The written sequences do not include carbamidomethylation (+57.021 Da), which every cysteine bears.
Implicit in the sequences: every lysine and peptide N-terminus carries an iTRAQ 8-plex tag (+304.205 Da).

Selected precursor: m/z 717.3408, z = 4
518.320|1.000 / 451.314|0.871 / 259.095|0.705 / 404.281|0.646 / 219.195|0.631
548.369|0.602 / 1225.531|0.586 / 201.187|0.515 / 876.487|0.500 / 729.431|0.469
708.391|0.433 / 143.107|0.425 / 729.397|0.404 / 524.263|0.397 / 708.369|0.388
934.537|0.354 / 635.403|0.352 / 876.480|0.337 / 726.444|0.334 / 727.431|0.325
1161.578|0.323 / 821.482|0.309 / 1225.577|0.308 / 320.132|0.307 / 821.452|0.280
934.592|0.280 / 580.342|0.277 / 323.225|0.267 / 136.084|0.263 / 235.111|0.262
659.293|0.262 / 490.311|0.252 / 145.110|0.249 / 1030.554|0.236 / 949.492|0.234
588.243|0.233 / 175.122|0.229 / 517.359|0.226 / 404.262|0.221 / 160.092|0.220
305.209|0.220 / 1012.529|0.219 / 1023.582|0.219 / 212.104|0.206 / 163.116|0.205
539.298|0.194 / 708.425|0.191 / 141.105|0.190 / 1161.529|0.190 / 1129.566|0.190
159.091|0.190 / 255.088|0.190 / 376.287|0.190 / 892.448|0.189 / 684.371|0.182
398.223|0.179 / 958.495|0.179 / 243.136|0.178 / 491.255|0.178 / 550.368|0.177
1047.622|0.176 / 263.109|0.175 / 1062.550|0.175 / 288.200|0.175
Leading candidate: VNPNFFVDFGAEPDGPSLAHEM(+15.99)R - 90%
Modifications: oxidation on M22
Chemical formula: C121[13C]7H188N33[15N]O39S
Intensity explained: 19%
Backbone bonds with an ion: 7 of 22
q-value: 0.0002
Assigned peaks: [(175.122, "y1+"), (376.287, "a1+"), (404.281, "b1+"), (518.320, "b2+"), (659.293, "y5+"), (729.431, "b4+"), (876.487, "b5+"), (949.492, "y9-CH4SO+"), (1225.577, "y11+")]

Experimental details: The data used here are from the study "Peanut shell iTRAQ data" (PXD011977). Organism(s): Arachis hypogaea. Recorded for this sample: run type: fraction series; material: shell; extract: high-pH reversed-phase peptide fraction; itraq channels: mixed treatment conditions. The peptides result from digestion with trypsin. Spectrometer: TripleTOF 5600.